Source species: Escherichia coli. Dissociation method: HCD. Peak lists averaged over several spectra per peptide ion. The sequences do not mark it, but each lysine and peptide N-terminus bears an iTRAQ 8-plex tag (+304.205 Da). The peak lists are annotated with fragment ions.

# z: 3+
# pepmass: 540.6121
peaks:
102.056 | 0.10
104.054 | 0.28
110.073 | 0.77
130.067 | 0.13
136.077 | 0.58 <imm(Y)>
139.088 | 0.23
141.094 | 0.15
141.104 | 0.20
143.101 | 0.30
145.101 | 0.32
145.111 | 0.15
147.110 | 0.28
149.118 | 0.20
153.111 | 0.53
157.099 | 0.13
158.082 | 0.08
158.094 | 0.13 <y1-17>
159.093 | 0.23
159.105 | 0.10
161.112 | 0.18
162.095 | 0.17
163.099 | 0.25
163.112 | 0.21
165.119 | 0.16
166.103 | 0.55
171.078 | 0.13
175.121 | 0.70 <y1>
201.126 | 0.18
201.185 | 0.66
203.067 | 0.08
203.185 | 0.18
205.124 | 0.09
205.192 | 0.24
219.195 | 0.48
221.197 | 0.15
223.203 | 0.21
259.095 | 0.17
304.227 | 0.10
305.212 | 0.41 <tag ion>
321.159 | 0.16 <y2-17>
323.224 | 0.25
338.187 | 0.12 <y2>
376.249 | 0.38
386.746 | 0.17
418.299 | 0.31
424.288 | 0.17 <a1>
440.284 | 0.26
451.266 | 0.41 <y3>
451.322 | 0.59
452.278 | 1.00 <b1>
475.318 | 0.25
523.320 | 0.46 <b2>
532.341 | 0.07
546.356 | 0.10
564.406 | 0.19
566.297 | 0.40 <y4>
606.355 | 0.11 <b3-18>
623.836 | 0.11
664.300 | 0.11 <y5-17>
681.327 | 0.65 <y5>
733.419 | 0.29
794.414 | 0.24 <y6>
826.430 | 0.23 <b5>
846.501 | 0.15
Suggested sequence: FATSDLN[Deamidated]DLYR
Confidence: very high, 99%
Modifications: deamidation on N7
Formula: C65[13C]7H110N17[15N]O24
Intensity explained: 34%
Species: Escherichia coli
Residues whose order the peaks leave open: T3-D5